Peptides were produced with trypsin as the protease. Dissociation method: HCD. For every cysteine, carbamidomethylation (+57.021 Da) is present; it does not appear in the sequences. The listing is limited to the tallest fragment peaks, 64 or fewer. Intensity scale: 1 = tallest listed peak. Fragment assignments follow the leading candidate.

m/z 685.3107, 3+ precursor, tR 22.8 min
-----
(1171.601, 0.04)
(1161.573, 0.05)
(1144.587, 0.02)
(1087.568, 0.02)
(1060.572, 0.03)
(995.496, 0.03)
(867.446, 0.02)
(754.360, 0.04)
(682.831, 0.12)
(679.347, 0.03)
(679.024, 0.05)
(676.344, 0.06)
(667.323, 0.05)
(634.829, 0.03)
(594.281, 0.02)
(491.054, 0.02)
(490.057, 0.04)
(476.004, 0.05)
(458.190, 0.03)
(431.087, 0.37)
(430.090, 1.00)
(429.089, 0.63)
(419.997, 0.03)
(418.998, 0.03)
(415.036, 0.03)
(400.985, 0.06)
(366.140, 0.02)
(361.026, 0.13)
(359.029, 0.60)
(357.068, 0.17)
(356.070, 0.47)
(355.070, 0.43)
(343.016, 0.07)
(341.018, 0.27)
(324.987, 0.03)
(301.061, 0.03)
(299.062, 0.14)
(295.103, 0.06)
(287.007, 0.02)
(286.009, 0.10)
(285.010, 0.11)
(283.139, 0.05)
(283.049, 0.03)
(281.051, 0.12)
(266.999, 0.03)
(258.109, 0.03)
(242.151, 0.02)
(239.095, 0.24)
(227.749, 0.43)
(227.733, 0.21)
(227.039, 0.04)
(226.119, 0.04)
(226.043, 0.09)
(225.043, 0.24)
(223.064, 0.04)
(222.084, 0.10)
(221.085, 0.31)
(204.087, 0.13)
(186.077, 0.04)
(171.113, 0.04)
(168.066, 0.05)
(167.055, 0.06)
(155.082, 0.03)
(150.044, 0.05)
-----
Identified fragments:
667.323 → y7
754.360 → y8
867.446 → y9
995.496 → y10
258.109 → b3
458.190 → b5
Candidate: GAEAEVGDNSEQLSSSSASTK
Probability: 90%
Modified residues: none | Chemical formula: C80H132N24O39 | Precursor mass error: +0.9 ppm | Order taken from the database: G1-E3, A4-E5, V6-E11, S15-K21